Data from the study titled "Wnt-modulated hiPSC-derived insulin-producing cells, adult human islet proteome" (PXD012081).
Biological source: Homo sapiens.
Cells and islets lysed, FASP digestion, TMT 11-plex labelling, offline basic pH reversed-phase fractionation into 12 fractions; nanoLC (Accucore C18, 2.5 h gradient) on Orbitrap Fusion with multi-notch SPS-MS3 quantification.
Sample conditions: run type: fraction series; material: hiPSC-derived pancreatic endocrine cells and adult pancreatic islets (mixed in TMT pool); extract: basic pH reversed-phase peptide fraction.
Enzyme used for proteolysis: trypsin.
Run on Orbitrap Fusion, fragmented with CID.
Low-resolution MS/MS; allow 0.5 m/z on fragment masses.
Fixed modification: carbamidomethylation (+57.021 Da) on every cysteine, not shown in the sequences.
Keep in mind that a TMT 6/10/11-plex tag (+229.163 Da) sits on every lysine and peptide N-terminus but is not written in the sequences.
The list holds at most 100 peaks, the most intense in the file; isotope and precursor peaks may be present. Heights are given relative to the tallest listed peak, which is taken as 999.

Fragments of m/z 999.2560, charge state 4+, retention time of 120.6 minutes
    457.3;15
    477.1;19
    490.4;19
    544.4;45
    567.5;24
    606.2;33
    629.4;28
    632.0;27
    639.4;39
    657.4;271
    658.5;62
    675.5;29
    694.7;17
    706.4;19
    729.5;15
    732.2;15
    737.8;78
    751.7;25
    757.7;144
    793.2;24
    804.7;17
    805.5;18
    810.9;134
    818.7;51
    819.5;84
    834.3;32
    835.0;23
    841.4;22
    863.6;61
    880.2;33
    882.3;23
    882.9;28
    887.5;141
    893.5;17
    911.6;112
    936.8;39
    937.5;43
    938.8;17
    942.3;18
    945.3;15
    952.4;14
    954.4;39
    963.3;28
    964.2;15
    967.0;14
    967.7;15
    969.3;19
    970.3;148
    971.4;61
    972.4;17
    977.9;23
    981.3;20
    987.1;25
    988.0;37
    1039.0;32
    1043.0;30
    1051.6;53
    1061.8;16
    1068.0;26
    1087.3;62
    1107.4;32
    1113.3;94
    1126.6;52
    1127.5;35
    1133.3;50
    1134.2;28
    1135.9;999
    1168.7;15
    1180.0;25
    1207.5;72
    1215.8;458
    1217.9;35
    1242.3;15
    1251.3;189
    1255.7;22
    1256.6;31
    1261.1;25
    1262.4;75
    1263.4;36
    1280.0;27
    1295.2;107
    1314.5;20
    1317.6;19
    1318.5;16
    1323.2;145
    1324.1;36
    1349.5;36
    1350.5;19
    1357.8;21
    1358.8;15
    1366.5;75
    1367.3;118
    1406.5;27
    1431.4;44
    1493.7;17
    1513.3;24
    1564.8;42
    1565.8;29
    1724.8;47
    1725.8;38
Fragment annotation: 657.4 is b4 | 658.5 is b4 isotope | 757.7 is y18^3+ | 793.2 is y5 | 810.9 is y19^3+ | 841.4 is b6 | 880.2 is y6 | 887.5 is y13^2+ | 911.6 is y23^3+ or b15^2+ | 970.3 is b7 | 971.4 is b7 isotope | 1051.6 is y16^2+ | 1107.4 is y8 | 1113.3 is y28^3+ | 1135.9 is y18^2+ | 1215.8 is y19^2+ | 1251.3 is y20^2+ | 1261.1 is b21^2+ | 1262.4 is b9 | 1263.4 is b9 isotope | 1295.2 is y21^2+ | 1323.2 is y22^2+ | 1349.5 is b10 | 1350.5 is b10 isotope | 1366.5 is y23^2+ | 1406.5 is b11 | 1724.8 is b14
Putative peptide: LNSLPSEYESGSACPAQTVHYRPINLSSSENK, 99%
Molecular formula: C166[13C]8H275N45[15N]2O58S | Monoisotopic mass: 3992.9944 Da | Bonds covered: 15 of 31 | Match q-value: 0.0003 | Organism: Homo sapiens | Precursor neutral mass: 3992.995 Da | Order not shown by the fragments: L1-L4, P5-S6, Y8-E9, P15-A16, Q17-V19, H20-Y21, R22-I24, N25-L26, S28-K32